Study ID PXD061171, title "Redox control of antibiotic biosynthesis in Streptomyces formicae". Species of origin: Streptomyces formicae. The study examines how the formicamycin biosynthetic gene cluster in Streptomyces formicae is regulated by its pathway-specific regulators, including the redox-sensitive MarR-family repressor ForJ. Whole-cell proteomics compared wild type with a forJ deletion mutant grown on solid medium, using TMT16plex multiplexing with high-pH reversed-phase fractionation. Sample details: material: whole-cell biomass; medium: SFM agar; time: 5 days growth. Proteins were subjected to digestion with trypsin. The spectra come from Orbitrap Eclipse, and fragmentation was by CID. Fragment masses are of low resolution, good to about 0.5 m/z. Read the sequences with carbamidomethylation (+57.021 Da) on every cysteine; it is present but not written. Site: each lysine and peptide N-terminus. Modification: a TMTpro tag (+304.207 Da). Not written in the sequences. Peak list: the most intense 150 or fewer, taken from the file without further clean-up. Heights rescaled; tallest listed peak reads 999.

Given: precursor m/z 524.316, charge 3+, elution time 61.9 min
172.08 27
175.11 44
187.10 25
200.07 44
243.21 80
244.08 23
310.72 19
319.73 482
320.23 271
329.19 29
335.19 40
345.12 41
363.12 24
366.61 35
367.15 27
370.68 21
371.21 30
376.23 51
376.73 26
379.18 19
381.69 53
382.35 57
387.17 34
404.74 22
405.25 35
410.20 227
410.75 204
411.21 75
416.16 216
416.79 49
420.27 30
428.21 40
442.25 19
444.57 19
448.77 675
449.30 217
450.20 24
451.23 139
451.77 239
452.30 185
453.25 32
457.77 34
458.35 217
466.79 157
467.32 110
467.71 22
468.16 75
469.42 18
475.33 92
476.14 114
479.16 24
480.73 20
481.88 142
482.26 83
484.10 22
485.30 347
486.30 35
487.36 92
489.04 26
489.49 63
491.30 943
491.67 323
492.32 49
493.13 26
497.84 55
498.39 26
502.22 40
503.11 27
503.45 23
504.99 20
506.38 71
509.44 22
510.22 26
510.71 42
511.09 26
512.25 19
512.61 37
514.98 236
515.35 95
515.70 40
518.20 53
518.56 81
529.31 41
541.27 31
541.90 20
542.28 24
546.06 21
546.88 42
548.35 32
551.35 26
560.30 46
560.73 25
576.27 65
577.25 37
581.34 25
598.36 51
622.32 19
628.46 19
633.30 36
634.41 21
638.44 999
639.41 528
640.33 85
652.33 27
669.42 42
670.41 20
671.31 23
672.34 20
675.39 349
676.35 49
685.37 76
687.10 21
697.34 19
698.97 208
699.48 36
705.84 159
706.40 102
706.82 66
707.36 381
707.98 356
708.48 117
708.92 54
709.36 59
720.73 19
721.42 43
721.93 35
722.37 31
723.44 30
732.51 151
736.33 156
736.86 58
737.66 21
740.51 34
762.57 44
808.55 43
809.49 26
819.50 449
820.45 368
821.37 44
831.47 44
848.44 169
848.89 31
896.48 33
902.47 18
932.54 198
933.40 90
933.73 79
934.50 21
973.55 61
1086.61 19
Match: ALADGVAALPGRR, confident
Modified residues: only the fixed ones
Explained intensity: 21%
Bond coverage: 9 of 12
Protein match: Aromatic ring-opening dioxygenase (KY5_2589c, A0A291Q7Y4)
Location: 166-178
Precursor neutral mass: 1569.926 Da
Interpreted peaks: 175.11 = y1; 243.21 = y4++; 376.23 = b1; 416.16 = b6++; 448.77 = y9++; 451.77 = b7++; 467.32 = y4-H2O; 485.30 = y4; 486.30 = y4 isotope; 487.36 = b8++; 518.56 = parent-H2O+++; 560.30 = b3; 669.42 = y6; 670.41 = y6 isotope; 675.39 = b4; 676.35 = b4 isotope; 698.97 = b12++; 732.51 = b5; 740.51 = y7; 831.47 = b6; 896.48 = y9; 973.55 = b8; 1086.61 = b9